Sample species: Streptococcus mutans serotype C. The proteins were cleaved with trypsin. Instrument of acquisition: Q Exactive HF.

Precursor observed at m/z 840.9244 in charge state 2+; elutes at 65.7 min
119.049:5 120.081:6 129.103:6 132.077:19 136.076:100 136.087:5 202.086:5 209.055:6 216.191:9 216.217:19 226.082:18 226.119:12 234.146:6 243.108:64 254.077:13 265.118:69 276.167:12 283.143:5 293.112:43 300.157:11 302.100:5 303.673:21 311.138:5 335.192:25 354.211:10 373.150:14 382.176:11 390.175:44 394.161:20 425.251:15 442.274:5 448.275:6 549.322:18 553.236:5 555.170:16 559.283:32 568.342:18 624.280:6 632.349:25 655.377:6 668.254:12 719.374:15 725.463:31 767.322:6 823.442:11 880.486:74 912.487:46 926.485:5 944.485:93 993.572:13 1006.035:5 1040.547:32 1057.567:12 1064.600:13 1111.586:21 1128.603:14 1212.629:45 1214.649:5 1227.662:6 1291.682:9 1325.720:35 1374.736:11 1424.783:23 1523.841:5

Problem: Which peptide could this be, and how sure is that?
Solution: NQFYALPQSPQM(+15.99)LK 99%

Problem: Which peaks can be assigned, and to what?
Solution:
m/z 136.076: imm Y
m/z 944.485: y8
m/z 880.486: y8-CH4SO
m/z 243.108: b2
m/z 390.175: b3
m/z 1040.547: y9-NH3
m/z 632.349: y5
m/z 1111.586: y10-NH3
m/z 226.082: b2-NH3
m/z 568.342: y5-CH4SO
m/z 719.374: y6
m/z 373.150: b3-NH3
m/z 1128.603: y10
m/z 1064.600: y10-CH4SO
m/z 993.572: y9-CH4SO
m/z 1057.567: y9
m/z 382.176: internal FYA
m/z 1374.736: y12-CH4SO
m/z 1291.682: y11
m/z 120.081: imm F
m/z 624.280: b5
m/z 129.103: y1-H2O
m/z 655.377: y6-CH4SO
m/z 1227.662: y11-CH4SO
m/z 553.236: b4
m/z 926.485: y8-H2O